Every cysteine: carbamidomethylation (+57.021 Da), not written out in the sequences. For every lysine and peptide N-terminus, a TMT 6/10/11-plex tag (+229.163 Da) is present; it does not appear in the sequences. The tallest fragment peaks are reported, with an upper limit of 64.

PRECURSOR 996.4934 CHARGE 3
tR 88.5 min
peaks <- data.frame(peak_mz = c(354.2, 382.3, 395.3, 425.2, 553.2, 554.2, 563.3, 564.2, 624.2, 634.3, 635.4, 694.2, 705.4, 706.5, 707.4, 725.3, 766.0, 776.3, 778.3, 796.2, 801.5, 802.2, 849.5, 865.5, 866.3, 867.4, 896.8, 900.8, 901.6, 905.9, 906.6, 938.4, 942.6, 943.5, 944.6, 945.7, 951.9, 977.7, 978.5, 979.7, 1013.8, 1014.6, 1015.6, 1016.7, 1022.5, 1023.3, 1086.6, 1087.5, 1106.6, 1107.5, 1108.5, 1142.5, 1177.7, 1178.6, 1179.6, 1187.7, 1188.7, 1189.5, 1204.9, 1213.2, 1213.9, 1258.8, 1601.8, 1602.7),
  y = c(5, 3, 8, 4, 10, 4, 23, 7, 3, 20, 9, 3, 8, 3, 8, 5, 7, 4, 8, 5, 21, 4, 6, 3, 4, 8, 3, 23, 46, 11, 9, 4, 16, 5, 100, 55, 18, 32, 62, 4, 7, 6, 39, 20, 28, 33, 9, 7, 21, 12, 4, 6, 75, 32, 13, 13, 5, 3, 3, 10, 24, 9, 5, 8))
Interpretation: QM[Oxidation]ATNWEAPQQAQATAAPAAAAPAPAAH, probability 99%
Modified residues: oxidation on M2; Formula: C126[13C]4H200N37[15N]O41S; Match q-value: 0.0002; Stretches of unproven order: Q1-W6, E7-A8, P9-A12, P18-A19, P23-A24, P25-H28
Peak identities: {"y11": 944.6, "b21^2 or b8": 1177.7, "y11+i": 945.7, "y12": 1015.6, "b6": 977.7, "b17^2": 1022.5, "b14^2": 900.8, "y6": 563.3, "b12^2": 801.5, "b7 or b19^2": 1106.6, "y7": 634.3, "y12+i": 1016.7, "b15^2": 951.9, "b15-H2O^2": 942.6, "y14": 1187.7, "y20^2": 905.9, "b22^2": 1213.2, "y13": 1086.6, "y15": 1258.8, "y7+i": 635.4, "y4": 395.3, "y8": 705.4, "y13+i": 1087.5, "y6+i": 564.2, "y14+i": 1188.7, "b12": 1601.8, "y9": 776.3, "y8+i": 706.5, "y16^2": 694.2}

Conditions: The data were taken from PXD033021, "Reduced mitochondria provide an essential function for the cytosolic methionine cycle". The sample was prepared from Paratrimastix pyriformis. Sample details: material: cells; tmt channels: differential centrifugation subcellular fractions (LOPIT). Proteolytic enzyme: trypsin. Fragmentation was carried out by CID, with Orbitrap Fusion as the instrument. Low-resolution MS/MS; allow 0.5 m/z on fragment masses.